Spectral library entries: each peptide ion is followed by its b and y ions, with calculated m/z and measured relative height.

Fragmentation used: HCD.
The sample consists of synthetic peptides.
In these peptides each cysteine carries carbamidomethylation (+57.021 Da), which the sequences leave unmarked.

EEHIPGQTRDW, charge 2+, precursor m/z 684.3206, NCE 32
#1 396.151|52.0 "b3"
#2 509.235|8.0 "b4"
#3 555.278|2.0 "y9^2"
#4 762.353|2.0 "y6"
#5 859.406|100.0 "y7"
#6 972.490|9.0 "y8"
#7 1109.549|1.0 "y9"

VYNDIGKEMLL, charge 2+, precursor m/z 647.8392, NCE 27
#1 132.102|31.0 "y1"
#2 245.186|41.4 "y2"
#3 263.139|62.1 "b2"
#4 492.209|31.0 "b4"
#5 525.750|10.3 "b9^2"
#6 605.293|6.9 "b5"
#7 690.385|62.1 "y6"
#8 803.470|41.4 "y7"
#9 918.496|24.1 "y8"
#10 919.452|41.4 "b8"
#11 1032.539|100.0 "y9"
#12 1050.492|68.9 "b9"
#13 1163.577|27.6 "b10"
#14 1195.603|13.8 "y10"

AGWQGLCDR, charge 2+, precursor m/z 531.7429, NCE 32
#1 129.066|2.0 "b2"
#2 175.119|11.0 "y1"
#3 290.146|5.0 "y2"
#4 315.145|23.0 "b3"
#5 374.674|3.0 "y6^2"
#6 443.204|3.0 "b4"
#7 450.177|16.0 "y3"
#8 467.714|4.0 "y7^2"
#9 500.225|2.0 "b5"
#10 563.261|9.0 "y4"
#11 620.282|100.0 "y5"
#12 748.341|45.0 "y6"
#13 934.420|3.0 "y7"
#14 991.441|3.0 "y8"

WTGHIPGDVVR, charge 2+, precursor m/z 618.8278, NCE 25
#1 175.119|4.0 "y1"
#2 288.134|3.0 "b2"
#3 373.256|8.0 "y3"
#4 446.754|7.0 "y8^2"
#5 475.264|23.0 "y9^2"
#6 482.215|17.0 "b4"
#7 525.788|12.0 "y10^2"
#8 545.304|2.0 "y5"
#9 595.299|42.0 "b5"
#10 642.357|100.0 "y6"
#11 692.352|1.0 "b6"
#12 755.441|18.0 "y7"
#13 864.400|3.0 "b8"
#14 892.500|3.0 "y8"
#15 949.521|10.0 "y9"
#16 1050.569|2.0 "y10"

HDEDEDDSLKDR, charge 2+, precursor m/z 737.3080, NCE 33
#1 175.119|39.0 "y1"
#2 253.093|100.0 "b2"
#3 290.146|8.0 "y2"
#4 382.136|13.0 "b3"
#5 418.241|6.0 "y3"
#6 497.163|21.0 "b4"
#7 531.325|4.0 "y4"
#8 546.744|2.0 "y9^2"
#9 618.357|46.0 "y5"
#10 626.205|8.0 "b5"
#11 650.252|2.0 "b11^2"
#12 668.779|19.0 "y11^2"
#13 733.384|30.0 "y6"
#14 741.232|15.0 "b6"
#15 848.411|19.0 "y7"
#16 856.259|18.0 "b7"
#17 943.291|3.0 "b8"
#18 977.453|29.0 "y8"
#19 1056.375|3.0 "b9"
#20 1092.480|25.0 "y9"
#21 1184.470|2.0 "b10"
#22 1221.523|53.0 "y10"
#23 1299.497|8.0 "b11"
#24 1336.550|58.0 "y11"